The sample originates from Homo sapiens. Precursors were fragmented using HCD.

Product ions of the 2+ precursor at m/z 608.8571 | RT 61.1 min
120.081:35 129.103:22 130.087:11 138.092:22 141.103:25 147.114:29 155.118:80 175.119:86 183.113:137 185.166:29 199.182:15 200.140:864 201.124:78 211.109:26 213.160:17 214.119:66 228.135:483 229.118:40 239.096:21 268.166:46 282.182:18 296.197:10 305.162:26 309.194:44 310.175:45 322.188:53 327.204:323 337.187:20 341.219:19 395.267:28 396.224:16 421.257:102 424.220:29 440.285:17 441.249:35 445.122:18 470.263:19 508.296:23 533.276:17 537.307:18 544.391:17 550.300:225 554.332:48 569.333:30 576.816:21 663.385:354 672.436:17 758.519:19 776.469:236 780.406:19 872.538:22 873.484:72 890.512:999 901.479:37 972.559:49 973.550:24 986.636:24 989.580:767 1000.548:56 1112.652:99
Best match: NLVNLLEVFR (confidence 0.50); else NLVNLIEVFR (confidence 0.50)
Mass alone cannot separate the I and L versions.
Precursor neutral mass: 1215.700 Da
Assignments, taking the likeliest candidate:
120.081: imm F
175.119: y1
185.166: int LV-CO
200.140: a2
201.124: int EV-CO
211.109: b2-NH3
213.160: int LV
214.119: int VN
228.135: b2
229.118: int EV
305.162: y2-NH3
309.194: b3-H2O
310.175: b3-NH3
322.188: y2
327.204: b3
341.219: int NLL
421.257: y3
424.220: b4-NH3
440.285: int LVNL
441.249: b4
470.263: int NLLE
533.276: y4-NH3
537.307: b5-NH3
550.300: y4
554.332: b5
663.385: y5
776.469: y6
873.484: y7-NH3
890.512: y7
972.559: y8-NH3
989.580: y8